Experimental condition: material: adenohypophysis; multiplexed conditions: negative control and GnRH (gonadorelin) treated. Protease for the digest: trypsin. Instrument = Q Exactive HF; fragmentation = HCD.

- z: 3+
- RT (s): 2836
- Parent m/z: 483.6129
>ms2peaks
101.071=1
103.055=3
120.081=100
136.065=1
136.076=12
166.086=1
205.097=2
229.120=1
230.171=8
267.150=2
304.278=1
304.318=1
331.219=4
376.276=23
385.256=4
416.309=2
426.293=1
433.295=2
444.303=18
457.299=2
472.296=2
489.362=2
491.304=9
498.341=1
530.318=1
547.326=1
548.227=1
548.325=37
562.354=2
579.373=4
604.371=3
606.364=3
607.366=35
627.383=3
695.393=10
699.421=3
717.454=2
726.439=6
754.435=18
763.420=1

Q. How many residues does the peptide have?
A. 8 residues in total.

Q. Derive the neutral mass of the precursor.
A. Neutral mass: 1447.817 Da; formula: (m/z − 1.00728) × 3.

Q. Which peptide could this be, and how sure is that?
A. [TMT6plex]-TIYFFGDK[TMT6plex], 99%

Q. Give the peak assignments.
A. 120.081 immonium F; 136.076 immonium Y; 205.097 int. FG; 230.171 tag ion; 331.219 b1; 376.276 y1; 416.309 a2; 426.293 b2-H2O; 444.303 b2; 491.304 y2; 530.318 y3-H2O; 548.325 y3; 579.373 a3; 607.366 b3; 695.393 y4; 726.439 a4; 754.435 b4